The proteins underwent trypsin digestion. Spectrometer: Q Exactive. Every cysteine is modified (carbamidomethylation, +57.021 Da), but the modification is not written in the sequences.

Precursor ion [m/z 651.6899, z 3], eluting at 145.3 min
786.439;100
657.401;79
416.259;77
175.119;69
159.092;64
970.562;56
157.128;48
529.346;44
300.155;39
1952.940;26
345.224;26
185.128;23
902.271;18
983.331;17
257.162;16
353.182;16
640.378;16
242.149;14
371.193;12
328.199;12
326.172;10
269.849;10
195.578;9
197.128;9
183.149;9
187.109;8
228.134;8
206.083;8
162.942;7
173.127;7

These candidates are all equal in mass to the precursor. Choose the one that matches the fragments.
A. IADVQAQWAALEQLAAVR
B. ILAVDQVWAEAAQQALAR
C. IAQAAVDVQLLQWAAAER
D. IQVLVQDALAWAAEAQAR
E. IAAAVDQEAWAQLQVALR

(A)
The counts of b and y ions that match are 9 for A, 2 for B, 2 for C, 2 for D and 2 for E.

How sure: 99%
Fragment matches:
159.092  immonium W
175.119  y1
185.128  b2
228.134  int VQ
242.149  int QL
257.162  y2-17
300.155  b3
328.199  y3-17
345.224  y3
353.182  int LEQ-18
371.193  int LEQ
416.259  y4
529.346  y5
640.378  y6-17
657.401  y6
786.439  y7
970.562  y9